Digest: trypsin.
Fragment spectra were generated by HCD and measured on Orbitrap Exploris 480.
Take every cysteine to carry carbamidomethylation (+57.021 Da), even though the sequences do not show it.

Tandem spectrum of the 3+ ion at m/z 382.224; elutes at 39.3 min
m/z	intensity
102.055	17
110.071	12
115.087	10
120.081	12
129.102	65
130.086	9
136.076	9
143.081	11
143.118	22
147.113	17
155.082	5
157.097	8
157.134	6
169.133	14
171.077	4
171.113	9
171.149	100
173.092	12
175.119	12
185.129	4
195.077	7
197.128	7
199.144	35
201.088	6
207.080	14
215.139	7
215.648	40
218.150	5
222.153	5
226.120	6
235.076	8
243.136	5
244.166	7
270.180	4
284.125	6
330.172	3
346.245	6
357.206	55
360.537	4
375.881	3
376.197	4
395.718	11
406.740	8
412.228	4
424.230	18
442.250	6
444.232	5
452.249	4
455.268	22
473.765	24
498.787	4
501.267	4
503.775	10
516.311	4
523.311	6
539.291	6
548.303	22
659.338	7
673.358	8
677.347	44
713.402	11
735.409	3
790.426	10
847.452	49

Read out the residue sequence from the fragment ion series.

The precursor m/z of 382.224 at charge 3+ translates to a neutral mass of 1143.650 Da.

We read the y series from the C-terminus, starting from water plus a proton (19.018):
y1 147.113: +128.095 = K
y2 218.150: +71.037 = A
y3 346.245: +128.095 = K
y5 548.303: +202.058 = a mass that would fit A + M, or D + S
y6 677.347: +129.044 = E
y7 790.426: +113.079 = L/I
y8 847.452: +57.026 = G
What remains between the final y ion and the whole peptide (MH+)? 297.21 = residues left unassigned

Together the steps give {297.21}GLE{202.058}KAK, with each open stretch written as its mass. L stands for leucine or isoleucine, which have the same mass.

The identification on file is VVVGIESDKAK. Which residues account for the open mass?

VVV accounts for the 297.21 gap (calc. 297.205).
SD accounts for the 202.058 gap (calc. 202.059).
Its calculated mass is 1143.650 Da, and the precursor gives 1143.650.

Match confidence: very high
Peak assignments: y1+ 147.113; y2+ 218.150; y3+ 346.245; y5+ 548.303; y6+ 677.347; y7+ 790.426; y7++ 395.718; y8+ 847.452; y8++ 424.230; y9++ 473.765; b2+ 199.144; y1-H2O+ 129.102; y1-NH3+ 130.086; y6-H2O+ 659.338; y6-H2O++ 330.172; a2+ 171.149; int GI-CO 143.118; int VG 157.097; int GI 171.113; int IE-CO 215.139; int IE 243.136; int VGI 270.180; Imm-E 102.055